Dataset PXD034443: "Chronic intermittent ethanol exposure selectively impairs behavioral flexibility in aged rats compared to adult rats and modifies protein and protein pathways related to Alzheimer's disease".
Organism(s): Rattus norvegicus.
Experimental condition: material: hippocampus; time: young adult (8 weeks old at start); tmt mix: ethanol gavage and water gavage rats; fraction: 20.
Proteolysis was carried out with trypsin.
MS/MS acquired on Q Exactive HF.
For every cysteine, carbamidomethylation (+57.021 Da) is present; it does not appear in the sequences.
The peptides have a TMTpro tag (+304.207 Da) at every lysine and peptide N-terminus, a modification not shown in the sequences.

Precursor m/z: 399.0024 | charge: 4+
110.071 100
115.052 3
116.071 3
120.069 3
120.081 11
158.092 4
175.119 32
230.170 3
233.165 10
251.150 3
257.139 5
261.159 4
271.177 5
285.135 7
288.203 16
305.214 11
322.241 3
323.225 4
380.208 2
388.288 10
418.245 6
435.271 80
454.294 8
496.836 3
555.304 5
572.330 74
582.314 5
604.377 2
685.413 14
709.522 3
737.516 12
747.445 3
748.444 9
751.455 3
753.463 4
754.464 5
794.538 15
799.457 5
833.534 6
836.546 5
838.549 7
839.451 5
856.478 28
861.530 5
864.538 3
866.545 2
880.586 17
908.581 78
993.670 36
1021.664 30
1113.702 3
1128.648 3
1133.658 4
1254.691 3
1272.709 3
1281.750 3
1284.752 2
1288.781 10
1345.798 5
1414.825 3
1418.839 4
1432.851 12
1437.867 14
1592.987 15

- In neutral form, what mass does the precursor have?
  It comes to 1591.980 Da, via (m/z − 1.00728) × 4.

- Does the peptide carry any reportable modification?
  No, none to report.

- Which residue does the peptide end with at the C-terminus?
  It is arginine (R).

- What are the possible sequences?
  KGNLHFIR
Estimated confidence: confident, 99%
Close rivals: none close

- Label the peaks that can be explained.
  Imm-H (110.071), Imm-F (120.081), y1-NH3 (158.092), y1 (175.119), internal FI-CO (233.165), internal LH (251.150), internal HF-CO (257.139), internal FI (261.159), y2-NH3 (271.177), internal HF (285.135), y2 (288.203), whole tag (305.214), y3-NH3 (418.245), y3 (435.271), y4-NH3 (555.304), y4 (572.330), y5 (685.413), a1 (709.522), b1 (737.516), b2 (794.538), y6 (799.457), y7-NH3 (839.451), y7 (856.478), a3 (880.586), b3 (908.581), a4 (993.670), b4 (1021.664), prec (1592.987)

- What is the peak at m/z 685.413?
  That peak, m/z 685.413, is y5: the last 5 residues (LHFIR), charge 1+.

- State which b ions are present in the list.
  b1, b2, b3 and b4.

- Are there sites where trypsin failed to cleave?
  The chain stayed uncut after K1, which makes 1.

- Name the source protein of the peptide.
  pantothenate kinase (Pank1, A0A8I5ZUU2), residues 256 to 263; it is shared, with other genes numbering 1.